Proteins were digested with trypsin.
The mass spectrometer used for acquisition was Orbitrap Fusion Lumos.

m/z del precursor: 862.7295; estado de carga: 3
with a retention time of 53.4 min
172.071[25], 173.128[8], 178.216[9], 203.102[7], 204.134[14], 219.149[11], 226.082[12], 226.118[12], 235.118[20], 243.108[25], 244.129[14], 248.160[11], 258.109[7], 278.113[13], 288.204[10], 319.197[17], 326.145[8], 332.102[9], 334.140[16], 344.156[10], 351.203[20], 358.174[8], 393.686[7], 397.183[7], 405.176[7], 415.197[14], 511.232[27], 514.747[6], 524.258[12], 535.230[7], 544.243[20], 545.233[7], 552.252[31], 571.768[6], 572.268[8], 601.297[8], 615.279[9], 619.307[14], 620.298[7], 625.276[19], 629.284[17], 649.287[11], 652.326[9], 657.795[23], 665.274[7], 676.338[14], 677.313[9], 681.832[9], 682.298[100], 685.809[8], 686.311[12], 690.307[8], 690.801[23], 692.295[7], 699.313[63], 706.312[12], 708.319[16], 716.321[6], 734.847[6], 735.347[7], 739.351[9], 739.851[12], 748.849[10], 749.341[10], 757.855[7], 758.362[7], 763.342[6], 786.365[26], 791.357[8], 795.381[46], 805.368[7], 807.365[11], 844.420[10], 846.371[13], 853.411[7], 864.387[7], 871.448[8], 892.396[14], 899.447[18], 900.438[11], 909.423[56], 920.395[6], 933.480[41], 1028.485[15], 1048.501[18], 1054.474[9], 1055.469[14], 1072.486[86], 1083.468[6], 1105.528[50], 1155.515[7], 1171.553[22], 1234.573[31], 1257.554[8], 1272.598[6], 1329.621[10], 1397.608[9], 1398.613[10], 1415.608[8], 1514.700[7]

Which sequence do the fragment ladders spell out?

The neutral mass is 2585.167 Da for the 3+ precursor at m/z 862.7295.

y series from the C-terminal end, starting value H2O + H+ (19.018):
y2 204.134: +185.116 = a gap that may be G + K (this step gives no order)
y3 351.203: +147.069 = F
y4 511.232: +160.029 = C(+57.02)
y5 625.276: +114.044 = N
y6 682.298: +57.022 = G
y7 795.381: +113.083 = L/I
y8 909.423: +114.042 = N
y9 1072.486: +163.063 = Y
y10 1171.553: +99.067 = V
y11 1272.598: +101.045 = T
y12 1329.621: +57.023 = G
Last y -> MH+ (whole peptide): 1256.55 = residues not identified by this step

b series (read from the N-terminus; start 1.007, a proton):
b2 172.071: +171.064 = a gap that may be G + N (this step gives no order)
b3 243.108: +71.037 = A
b4 344.156: +101.048 = T
b5 415.197: +71.041 = A
b6 552.252: +137.055 = H
b8 786.365: +234.113 = a gap that may be A + Y, or F + S, or H + P (this step gives no order)
b9 899.447: +113.082 = L/I
b10 1028.485: +129.038 = E
b12 1257.554: +229.069 = a gap that may be D + N (this step gives no order)
b? 1514.700: +257.146 = a gap that may be E + K, or R + T (this step gives no order)

These singly charged ions give only part of the sequence: {171.064}ATAH{234.113}LE{229.069}GTVYNLGNC[Carbamidomethyl]F{185.116}. L = Leu or Ile.

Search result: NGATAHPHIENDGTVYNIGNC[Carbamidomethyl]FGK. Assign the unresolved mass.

The gap of 171.064 is NG, calculated 171.064.
The gap of 234.113 is PH, calculated 234.112.
The gap of 229.069 is ND, calculated 229.070.
The gap of 185.116 is GK, calculated 185.116.
The peptide's calculated mass is 2585.172 Da.

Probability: 0.99
Matched peaks: 172.071: b2+ | 204.134: y2+ | 226.082: b3-NH3+ | 226.118: internal ATA-H2O | 235.118: internal HP | 243.108: b3+ | 244.129: internal ATA | 278.113: internal YN | 326.145: b4-H2O+ | 332.102: internal GNC[Carbamidomethyl] | 344.156: b4+ | 351.203: y3+ | 393.686: b8++ | 397.183: b5-H2O+ | 415.197: b5+ | 511.232: y4+ | 514.747: b10++ | 524.258: a6+ | 535.230: b6-NH3+ | 552.252: b6+ | 571.768: b11++ | 572.268: b11++ isotope | 625.276: y5+ | 629.284: b12++ | 649.287: b13-NH3++ | 657.795: b13++ | 665.274: y6-NH3+ | 682.298: y6+ | 699.313: b14-H2O++ | 706.312: internal PHIEND | 708.319: b14++ | 748.849: b15-H2O++ | 749.341: b15-NH3++ | 757.855: b15++ | 758.362: b15++ isotope | 786.365: b8+ | 795.381: y7+ | 871.448: a9+ | 892.396: y8-NH3+ | 899.447: b9+ | 909.423: y8+ | 1028.485: b10+ | 1055.469: y9-NH3+ | 1072.486: y9+ | 1171.553: y10+ | 1257.554: b12+ | 1272.598: y11+ | 1329.621: y12+ | 1397.608: b14-H2O+ | 1398.613: b14-NH3+ | 1514.700: b15+